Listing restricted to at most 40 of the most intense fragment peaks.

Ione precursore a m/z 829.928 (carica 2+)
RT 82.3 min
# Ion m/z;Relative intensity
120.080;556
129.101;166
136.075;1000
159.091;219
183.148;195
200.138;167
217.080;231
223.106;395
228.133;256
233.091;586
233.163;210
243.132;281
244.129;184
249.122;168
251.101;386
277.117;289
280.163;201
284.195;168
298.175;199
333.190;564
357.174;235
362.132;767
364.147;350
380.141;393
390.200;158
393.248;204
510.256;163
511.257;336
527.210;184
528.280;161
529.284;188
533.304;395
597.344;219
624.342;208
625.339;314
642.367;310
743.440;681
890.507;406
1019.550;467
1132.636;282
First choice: YSEFIEFPISIWK, confident
Chemical formula: C83H115N15O21 | Theoretical neutral mass: 1657.8392 Da | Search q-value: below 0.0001 | Protein: Heat shock protein Hsp90 (HSP90, B7GEF7) | Location: 254-266 | Protein's organism: Phaeodactylum tricornutum | Precursor neutral mass: 1657.841 Da | Residues the ladder does not order: Y1-S2, P8-I9, S10-I11, W12-K13
Explained peaks:
* 120.08 = immonium F
* 129.10 = y1-H2O
* 136.08 = immonium Y
* 159.09 = immonium W
* 217.08 = internal SE
* 223.11 = a2
* 233.09 = b2-H2O
* 243.13 = internal IE
* 249.12 = internal EF-CO
* 251.10 = b2
* 277.12 = internal EF
* 280.16 = internal PIS-H2O
* 298.18 = internal PIS
* 333.19 = y2
* 362.13 = b3-H2O
* 364.15 = internal SEF
* 380.14 = b3
* 390.20 = internal EFI
* 527.21 = b4
* 533.30 = y4
* 743.44 = y6
* 890.51 = y7
* 1019.55 = y8
* 1132.64 = y9

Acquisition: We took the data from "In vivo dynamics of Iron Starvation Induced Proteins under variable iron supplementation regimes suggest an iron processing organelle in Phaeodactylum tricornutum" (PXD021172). Sample organism: Phaeodactylum tricornutum. Sample details: material: cells. Protease for the digest: trypsin. MS instrument: Q Exactive Plus.